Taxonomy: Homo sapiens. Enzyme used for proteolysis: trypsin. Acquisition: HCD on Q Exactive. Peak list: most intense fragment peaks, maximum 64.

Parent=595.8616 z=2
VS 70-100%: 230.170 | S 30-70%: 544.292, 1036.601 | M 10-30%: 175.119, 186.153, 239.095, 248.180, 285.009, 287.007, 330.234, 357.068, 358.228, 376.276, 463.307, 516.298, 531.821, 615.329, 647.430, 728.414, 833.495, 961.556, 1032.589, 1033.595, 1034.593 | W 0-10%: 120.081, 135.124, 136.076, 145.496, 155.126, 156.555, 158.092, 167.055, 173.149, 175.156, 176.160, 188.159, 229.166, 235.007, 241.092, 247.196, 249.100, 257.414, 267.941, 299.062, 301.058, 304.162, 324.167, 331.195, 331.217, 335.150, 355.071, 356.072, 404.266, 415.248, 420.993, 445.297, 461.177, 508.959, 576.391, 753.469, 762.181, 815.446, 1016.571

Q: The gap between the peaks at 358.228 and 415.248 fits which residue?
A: Subtraction gives 57.020, which matches the residue mass of glycine (G) (57.021).

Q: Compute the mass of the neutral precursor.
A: By the relation M = (m/z − 1.00728) × 2, M is 1189.709 Da.

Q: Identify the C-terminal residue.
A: Lysine (K).

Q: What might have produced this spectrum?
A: [TMT6plex]-QGEALSK[TMT6plex], 0.99

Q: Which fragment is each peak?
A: intact tag = 230.17 | a1 = 330.23 | b1 = 358.23 | y1 = 376.28 | b2 = 415.25 | y2-H2O = 445.30 | y2 = 463.31 | a3 = 516.30 | b3 = 544.29 | y3 = 576.39 | b4 = 615.33 | y4 = 647.43 | b5 = 728.41 | b6 = 815.45 | y6 = 833.50

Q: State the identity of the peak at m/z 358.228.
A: The ion b1 gives the peak at m/z 358.228; it corresponds to the first residue (Q), charge 1+.

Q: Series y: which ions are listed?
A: y1, y2, y3, y4 and y6.

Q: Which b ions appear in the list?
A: b1, b2, b3, b4, b5 and b6.

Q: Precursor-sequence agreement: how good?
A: From the calculated m/z, 595.8609, an error of +1.2 ppm follows.